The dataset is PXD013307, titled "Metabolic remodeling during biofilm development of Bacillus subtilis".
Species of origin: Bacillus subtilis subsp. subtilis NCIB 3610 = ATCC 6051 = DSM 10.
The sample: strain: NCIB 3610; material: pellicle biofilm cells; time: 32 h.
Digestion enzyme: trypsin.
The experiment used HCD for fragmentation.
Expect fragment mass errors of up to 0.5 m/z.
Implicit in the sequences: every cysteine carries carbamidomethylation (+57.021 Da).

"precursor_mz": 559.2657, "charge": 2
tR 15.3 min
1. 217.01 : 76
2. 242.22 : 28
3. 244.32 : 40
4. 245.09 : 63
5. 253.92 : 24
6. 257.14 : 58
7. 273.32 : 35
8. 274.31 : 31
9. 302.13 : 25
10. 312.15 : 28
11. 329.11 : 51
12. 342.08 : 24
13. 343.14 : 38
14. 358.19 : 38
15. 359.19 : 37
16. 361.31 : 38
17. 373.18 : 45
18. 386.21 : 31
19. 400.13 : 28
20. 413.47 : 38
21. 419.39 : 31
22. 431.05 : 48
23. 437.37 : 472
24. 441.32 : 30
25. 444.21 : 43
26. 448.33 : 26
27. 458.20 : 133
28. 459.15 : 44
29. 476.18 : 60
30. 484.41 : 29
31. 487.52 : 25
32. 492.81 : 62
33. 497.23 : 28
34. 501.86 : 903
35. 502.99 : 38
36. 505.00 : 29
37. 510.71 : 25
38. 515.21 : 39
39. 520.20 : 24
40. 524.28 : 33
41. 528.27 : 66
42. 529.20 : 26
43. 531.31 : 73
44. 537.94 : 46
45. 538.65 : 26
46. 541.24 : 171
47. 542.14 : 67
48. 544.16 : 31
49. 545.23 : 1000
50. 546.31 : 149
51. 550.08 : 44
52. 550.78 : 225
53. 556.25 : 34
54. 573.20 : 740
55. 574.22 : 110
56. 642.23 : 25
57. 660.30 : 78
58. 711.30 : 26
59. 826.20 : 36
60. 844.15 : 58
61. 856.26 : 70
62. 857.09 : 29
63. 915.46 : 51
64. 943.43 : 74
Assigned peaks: 217.01: a2 | 245.09: b2 | 257.14: y2-NH3 | 302.13: b3 | 343.14: y3-H2O | 361.31: y3 | 437.37: y8++ | 448.33: y4 | 458.20: b4 | 459.15: b4 13C | 501.86: y9++ | 528.27: y5-NH3 | 529.20: y5-NH3 13C | 545.23: y5 | 546.31: y5 13C | 556.25: b5-NH3 | 573.20: b5 | 574.22: b5 13C | 660.30: y6 | 943.43: b9
Possible peptides: {"DEGRDPSSVR": "very strong"}
Mods: none | Chemical formula: C43H72N16O19 | Precursor mass error: +0.8 ppm | Protein: N-acetyl-S-alkylcysteine sulfoxide monooxygenase (cmoJ, O34974) | Residues: 257-266 | Termini: one end was not made by the enzyme | Residues whose order the peaks leave open: S8-V9